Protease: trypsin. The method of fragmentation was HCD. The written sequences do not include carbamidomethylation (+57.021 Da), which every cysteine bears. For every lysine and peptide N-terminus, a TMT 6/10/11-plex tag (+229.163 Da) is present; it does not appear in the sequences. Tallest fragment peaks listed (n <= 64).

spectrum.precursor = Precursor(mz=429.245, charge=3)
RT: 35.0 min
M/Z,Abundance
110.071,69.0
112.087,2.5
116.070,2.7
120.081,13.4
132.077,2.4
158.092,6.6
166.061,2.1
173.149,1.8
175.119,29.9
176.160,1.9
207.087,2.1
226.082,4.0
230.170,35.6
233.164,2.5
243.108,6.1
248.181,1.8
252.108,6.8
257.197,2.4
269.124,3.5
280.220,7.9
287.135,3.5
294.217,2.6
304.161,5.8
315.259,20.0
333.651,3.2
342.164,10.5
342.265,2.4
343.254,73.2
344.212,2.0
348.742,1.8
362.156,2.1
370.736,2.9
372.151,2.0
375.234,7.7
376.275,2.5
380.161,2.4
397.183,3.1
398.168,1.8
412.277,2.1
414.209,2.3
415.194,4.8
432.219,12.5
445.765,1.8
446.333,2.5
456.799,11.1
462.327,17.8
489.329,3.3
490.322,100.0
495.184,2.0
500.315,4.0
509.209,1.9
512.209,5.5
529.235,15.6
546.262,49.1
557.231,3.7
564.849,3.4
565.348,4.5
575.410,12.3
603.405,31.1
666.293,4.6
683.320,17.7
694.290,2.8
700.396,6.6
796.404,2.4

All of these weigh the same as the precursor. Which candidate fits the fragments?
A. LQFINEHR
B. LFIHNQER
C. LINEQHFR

Result: B, LFIHNQER. b and y ions that find a matching peak: 2 for A, 11 for B and 2 for C.

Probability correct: 99%
Peak assignments:
110.07 → imm(H)
112.09 → imm(R-NH3)
120.08 → imm(F)
158.09 → y1-NH3
175.12 → y1
230.17 → cleaved tag
243.11 → int NQ
252.11 → int HN
287.14 → y2-NH3
304.16 → y2
315.26 → a1
333.65 → y5-NH3 2+
342.16 → y5 2+
343.25 → b1
370.74 → b4 2+
372.15 → int NQE
414.21 → y3-H2O
415.19 → y3-NH3
432.22 → y3
462.33 → a2
490.32 → b2
509.21 → int HNQE
529.24 → y4-NH3
546.26 → y4
575.41 → a3
603.41 → b3
666.29 → y5-NH3
683.32 → y5
796.40 → y6